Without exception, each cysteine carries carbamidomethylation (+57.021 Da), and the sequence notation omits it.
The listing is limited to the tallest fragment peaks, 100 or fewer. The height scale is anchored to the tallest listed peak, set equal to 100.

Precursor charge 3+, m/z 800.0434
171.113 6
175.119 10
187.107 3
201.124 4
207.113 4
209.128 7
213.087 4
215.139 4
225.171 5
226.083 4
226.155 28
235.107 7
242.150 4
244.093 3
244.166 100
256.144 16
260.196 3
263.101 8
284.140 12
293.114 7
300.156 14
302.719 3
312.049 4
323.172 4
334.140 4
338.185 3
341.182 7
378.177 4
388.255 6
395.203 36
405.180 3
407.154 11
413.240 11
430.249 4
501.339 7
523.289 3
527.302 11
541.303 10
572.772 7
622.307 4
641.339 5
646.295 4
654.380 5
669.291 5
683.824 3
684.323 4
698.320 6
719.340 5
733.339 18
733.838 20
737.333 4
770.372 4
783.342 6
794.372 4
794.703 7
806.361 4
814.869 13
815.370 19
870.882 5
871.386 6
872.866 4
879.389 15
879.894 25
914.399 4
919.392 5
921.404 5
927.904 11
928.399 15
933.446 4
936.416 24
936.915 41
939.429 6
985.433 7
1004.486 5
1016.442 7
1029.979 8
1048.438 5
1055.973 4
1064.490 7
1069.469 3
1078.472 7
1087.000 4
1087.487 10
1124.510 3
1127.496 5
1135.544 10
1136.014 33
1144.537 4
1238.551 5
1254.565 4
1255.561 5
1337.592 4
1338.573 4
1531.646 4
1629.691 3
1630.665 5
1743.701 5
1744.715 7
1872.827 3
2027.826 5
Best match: KPDNYRPGTDSYAYENPWPK (98%)
Mods: none
Molecular formula: C109H152N28O34
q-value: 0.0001
Species: Caenorhabditis elegans
Fragment annotation:
* 207.11 = y(3)-NH3++
* 209.13 = b(2)-NH3
* 226.16 = b(2)
* 244.17 = y(2)
* 323.17 = b(3)-H2O
* 341.18 = b(3)
* 407.15 = internal YEN
* 430.25 = y(3)
* 527.30 = y(4)
* 572.77 = b(10)++
* 641.34 = y(5)
* 646.30 = internal PDNYR
* 733.34 = b(13)++
* 733.84 = b(13)++ isotope
* 770.37 = y(6)
* 794.37 = prec-NH3+++
* 794.70 = prec-NH3+++ isotope
* 806.36 = b(14)-NH3++
* 814.87 = b(14)++
* 815.37 = b(14)++ isotope
* 870.88 = b(15)-NH3++
* 871.39 = b(15)-NH3++ isotope
* 879.39 = b(15)++
* 879.89 = b(15)++ isotope
* 927.90 = b(16)-NH3++
* 928.40 = b(16)-NH3++ isotope
* 933.45 = y(7)
* 936.42 = b(16)++
* 936.92 = b(16)++ isotope
* 1004.49 = y(8)
* 1069.47 = b(18)-NH3++
* 1078.47 = y(18)-NH3++
* 1087.00 = y(18)++
* 1127.50 = b(10)-NH3
* 1144.54 = b(10)
* 1254.57 = y(10)
* 1255.56 = y(10) isotope

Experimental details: Species in the dataset: Caenorhabditis elegans and Homo sapiens. Protease: trypsin. Measured on Q Exactive HF (HCD).